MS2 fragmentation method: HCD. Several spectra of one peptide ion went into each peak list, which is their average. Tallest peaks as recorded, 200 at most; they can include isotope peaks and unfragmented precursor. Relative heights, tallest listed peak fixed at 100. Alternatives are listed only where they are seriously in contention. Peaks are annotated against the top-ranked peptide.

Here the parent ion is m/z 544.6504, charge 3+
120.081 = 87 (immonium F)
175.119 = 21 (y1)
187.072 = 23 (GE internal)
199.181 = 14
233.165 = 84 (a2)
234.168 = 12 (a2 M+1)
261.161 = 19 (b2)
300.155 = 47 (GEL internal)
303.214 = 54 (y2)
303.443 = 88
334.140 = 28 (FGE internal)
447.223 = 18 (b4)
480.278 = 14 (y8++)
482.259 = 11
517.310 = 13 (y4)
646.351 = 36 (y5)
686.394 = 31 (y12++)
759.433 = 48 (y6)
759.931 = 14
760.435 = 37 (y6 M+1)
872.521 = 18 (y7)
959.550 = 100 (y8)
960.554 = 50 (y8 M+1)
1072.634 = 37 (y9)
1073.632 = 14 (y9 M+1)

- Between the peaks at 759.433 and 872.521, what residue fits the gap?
  Gap: 113.088 | Match: leucine or isoleucine (L/I) | Residue mass: 113.084

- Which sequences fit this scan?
  - IFGELISLIEVDKR, high

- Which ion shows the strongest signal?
  The peak at m/z 959.550 belongs to y8, i.e. the last 8 residues (SLIEVDKR), charge 1+.

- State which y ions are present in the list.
  y1, y2, y4, y5, y6, y7, y8, y9 and y12.

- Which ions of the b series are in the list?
  b2 and b4.

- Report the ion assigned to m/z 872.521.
  That's y7 at m/z 872.521, in other words the last 7 residues (LIEVDKR), charge 1+.